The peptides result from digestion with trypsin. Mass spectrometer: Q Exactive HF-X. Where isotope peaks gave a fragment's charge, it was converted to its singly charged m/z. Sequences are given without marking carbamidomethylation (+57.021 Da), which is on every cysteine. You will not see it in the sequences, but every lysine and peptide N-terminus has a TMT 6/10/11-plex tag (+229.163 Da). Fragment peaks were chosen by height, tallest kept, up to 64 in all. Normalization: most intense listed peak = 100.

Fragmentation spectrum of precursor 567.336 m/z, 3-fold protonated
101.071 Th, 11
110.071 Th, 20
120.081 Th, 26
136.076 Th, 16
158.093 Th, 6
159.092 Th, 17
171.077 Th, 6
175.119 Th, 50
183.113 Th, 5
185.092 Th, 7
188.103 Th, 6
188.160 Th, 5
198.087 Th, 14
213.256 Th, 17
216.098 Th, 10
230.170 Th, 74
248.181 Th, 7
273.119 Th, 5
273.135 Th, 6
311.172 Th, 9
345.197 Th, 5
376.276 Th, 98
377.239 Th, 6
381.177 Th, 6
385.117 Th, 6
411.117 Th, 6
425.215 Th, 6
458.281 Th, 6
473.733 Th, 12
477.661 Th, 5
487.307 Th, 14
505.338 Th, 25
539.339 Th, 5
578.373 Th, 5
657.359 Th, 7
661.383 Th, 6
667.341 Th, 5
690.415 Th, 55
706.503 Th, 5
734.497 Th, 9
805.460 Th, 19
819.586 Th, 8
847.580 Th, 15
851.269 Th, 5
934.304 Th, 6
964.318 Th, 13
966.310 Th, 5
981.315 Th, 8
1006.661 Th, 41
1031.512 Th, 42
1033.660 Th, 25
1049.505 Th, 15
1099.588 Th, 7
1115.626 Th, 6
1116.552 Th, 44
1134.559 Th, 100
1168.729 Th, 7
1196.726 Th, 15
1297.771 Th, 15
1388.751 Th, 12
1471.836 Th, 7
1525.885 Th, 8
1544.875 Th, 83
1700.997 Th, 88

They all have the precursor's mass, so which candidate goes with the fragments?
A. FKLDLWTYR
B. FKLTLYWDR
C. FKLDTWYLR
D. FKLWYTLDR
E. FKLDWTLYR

D (FKLWYTLDR). Matches (b and y ions) = 5 for A, 5 for B, 5 for C, 9 for D and 5 for E.

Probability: 0.99
Explained peaks: 230.170 tag ion | 175.119 y1 | 120.081 imm F | 1033.660 b4 | 159.092 imm W | 136.076 imm Y | 1196.726 b5 | 1297.771 b6 | 847.580 b3 | 734.497 b2 | 1525.885 b8 | 819.586 a3 | 1168.729 a5 | 158.093 y1-17 | 377.239 b1 | 273.119 y2-17 | 667.341 y5 | 706.503 a2